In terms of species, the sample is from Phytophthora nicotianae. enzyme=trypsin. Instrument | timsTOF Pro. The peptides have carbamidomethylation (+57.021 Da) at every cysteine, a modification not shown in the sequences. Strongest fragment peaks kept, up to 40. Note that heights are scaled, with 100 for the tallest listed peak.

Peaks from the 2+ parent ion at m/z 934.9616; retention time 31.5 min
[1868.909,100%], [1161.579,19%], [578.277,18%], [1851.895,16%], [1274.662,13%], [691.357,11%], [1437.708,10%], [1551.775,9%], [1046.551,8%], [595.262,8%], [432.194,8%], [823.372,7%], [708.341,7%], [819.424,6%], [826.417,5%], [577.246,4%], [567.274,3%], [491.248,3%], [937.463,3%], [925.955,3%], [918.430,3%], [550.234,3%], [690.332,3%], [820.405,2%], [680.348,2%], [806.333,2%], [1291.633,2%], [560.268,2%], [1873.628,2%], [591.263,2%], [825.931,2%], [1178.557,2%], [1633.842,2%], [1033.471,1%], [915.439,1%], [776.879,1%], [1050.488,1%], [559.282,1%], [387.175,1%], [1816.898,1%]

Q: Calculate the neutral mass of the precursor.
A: 1867.909 Da = 2 × (m/z − 1.00728).

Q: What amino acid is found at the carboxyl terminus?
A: K = lysine.

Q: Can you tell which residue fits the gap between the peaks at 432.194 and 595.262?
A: Subtraction gives 163.068, which matches the residue mass of tyrosine (Y) (163.063).

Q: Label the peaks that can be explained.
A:
491.248 y4+
578.277 y5+
691.357 y6+
819.424 y7+
1046.551 y9+
1161.579 y10+
1274.662 y11+
1437.708 y12+
1551.775 y13+
825.931 y14++
432.194 b4+
595.262 b5+
708.341 b6+
823.372 b7+
1050.488 b9+
1178.557 b10+
1291.633 b11+
560.268 y5-H2O+
577.246 b5-H2O+
690.332 b6-H2O+
806.333 b7-NH3+
918.430 b8-H2O+
1033.471 b9-NH3+
680.348 a6+
925.955 precursor-H2O++
1868.909 precursor+

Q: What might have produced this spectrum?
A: MSVNYLDINQISDQTK
Certainty: firm, 99%

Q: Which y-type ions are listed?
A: y4, y5, y6, y7, y9, y10, y11, y12, y13 and y14.

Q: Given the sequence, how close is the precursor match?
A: The expected m/z is 934.9566, making the error +5.4 ppm.